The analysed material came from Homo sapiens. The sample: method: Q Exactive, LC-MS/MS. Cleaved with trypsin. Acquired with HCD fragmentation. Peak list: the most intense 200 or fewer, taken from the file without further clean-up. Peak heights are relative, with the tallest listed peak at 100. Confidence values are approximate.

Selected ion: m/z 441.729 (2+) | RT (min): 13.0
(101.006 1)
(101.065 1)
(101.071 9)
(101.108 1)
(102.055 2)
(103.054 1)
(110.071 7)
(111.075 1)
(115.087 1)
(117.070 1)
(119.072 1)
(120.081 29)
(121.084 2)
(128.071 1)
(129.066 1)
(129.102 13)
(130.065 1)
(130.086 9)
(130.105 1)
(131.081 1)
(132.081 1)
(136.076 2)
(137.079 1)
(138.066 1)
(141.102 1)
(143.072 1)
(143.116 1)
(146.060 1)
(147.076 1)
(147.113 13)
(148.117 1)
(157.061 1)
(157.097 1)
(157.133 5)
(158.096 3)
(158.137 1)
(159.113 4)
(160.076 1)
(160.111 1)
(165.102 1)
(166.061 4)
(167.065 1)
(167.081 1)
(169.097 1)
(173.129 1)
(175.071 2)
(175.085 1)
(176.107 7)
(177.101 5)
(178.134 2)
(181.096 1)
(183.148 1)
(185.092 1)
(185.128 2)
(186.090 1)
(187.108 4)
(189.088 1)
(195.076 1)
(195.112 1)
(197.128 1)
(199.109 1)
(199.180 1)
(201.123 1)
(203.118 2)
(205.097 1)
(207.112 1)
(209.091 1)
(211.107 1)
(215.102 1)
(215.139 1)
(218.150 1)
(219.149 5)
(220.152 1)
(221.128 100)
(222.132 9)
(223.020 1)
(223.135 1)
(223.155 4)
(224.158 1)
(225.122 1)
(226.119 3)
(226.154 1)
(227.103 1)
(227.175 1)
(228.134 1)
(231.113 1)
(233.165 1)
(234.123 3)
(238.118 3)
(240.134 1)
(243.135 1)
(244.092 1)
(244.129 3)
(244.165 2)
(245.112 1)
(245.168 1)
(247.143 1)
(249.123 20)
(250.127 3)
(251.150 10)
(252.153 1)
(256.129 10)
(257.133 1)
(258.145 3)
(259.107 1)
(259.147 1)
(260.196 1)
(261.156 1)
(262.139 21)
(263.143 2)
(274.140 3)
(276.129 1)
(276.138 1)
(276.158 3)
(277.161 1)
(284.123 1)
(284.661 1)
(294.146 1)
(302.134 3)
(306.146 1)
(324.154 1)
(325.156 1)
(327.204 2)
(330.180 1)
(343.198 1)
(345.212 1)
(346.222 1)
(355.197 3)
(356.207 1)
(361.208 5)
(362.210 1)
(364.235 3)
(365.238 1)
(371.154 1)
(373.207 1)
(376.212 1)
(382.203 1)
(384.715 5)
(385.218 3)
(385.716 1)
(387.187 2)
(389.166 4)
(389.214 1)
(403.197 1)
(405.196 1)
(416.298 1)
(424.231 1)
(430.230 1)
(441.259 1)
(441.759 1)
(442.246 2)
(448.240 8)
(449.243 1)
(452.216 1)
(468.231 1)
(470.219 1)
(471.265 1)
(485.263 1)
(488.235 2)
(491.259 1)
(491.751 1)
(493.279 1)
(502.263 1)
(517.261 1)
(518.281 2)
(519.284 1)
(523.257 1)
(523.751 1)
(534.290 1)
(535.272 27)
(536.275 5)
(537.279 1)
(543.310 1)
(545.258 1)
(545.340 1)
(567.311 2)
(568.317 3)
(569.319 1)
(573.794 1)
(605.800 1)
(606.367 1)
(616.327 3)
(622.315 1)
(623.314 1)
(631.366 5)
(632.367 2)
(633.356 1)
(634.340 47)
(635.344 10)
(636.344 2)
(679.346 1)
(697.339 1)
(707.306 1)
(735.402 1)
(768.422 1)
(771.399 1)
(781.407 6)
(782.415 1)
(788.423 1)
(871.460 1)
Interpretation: TFVSSVN[Deamidated]K (prob. 0.90)
PTMs: deamidation on N7
Calculated monoisotopic mass: 881.4494 Da
Bond coverage: 7 of 7
From protein: Flavin-containing monooxygenase 3 (FMO3, P31513)
Measured neutral mass: 881.443 Da
Order taken from the database: none
Peak annotations:
- a2, 221.128
- y6, 634.340
- F immonium, 120.081
- y5, 535.272
- y2, 262.139
- b2, 249.123
- y1-18, 129.102
- y1, 147.113
- VSS-18 internal, 256.129
- y6 M+1, 635.344
- a2 M+1, 222.132
- y1-17, 130.086
- y4, 448.240
- y7, 781.407
- FV-28 internal, 219.149
- y3, 361.208
- y5 M+1, 536.275
- SSVN[Deamidated] internal, 389.166
- VS internal, 187.108
- VS-28 internal, 159.113
- SVN[Deamidated] internal, 302.134
- y6-18, 616.327
- y2-18, 244.129
- b2 M+1, 250.127
- VSS internal, 274.140
- SS internal, 175.071
- F immonium M+1, 121.084
- y2 M+1, 263.143
- y6 M+2, 636.344
- VS-18 internal, 169.097
- y5-18, 517.261
- y7 M+1, 782.415
- y2-17, 245.112
- FV internal, 247.143
- VSS-18 internal M+1, 257.133
- SVN[Deamidated]-18 internal, 284.123
- y4 M+1, 449.243
- b2-18, 231.113
- VSSV internal, 373.207
- b3-18, 330.180
- SS-28 internal, 147.076
- y1-18 M+1, 130.105
- y4-18, 430.230
- y1 M+1, 148.117
- a2 M+2, 223.135
- y5 M+2, 537.279
- VN[Deamidated] internal, 215.102
- y7-18(2+), 382.203
- K immonium, 101.108
- SS-18 internal, 157.061
- FV-28 internal M+1, 220.152
- y3 M+1, 362.210
- y3-18, 343.198